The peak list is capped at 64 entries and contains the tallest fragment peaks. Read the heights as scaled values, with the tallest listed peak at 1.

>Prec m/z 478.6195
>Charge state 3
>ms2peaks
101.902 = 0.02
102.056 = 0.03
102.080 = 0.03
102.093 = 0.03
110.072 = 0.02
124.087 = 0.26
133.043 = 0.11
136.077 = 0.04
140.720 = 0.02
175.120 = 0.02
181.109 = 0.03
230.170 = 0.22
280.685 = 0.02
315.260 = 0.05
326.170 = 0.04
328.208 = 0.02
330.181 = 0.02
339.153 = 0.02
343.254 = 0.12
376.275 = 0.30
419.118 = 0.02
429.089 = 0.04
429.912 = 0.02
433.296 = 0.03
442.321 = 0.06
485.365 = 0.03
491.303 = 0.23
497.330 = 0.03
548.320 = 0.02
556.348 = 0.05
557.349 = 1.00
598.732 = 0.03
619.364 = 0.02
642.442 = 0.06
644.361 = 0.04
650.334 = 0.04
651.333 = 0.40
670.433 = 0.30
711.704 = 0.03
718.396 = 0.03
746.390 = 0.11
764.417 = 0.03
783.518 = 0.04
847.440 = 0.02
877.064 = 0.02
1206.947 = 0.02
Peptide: [TMT6plex]-LVDIIC[Carbamidomethyl]DK[TMT6plex]
Confidence: near certain
Molecular formula: C58[13C]8H114N12[15N]2O18S
Precursor mass error: +0.1 ppm
Backbone bonds with an ion: 7 of 7
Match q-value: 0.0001
Observed mass: 1432.837 Da
Annotation: y1 (376.275); y2 (491.303); y3 (651.333); y3++ (326.170); y4 (764.417); b1 (343.254); b2 (442.321); b3 (557.349); b4 (670.433); b5 (783.518); a1 (315.260); a4 (642.442); imm(C(cam)) (133.043); whole tag (230.170)

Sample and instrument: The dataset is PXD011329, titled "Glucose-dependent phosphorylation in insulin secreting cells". Organism of origin: Rattus norvegicus. The sample: strain: INS-1E; material: cell lysate; medium: Krebs-Ringer bicarbonate HEPES buffer; multiplexed conditions: high glucose 16.7 mM and low glucose 2.5 mM at 5, 30 and 60 min. Digested with trypsin. MS used: LTQ Orbitrap Elite.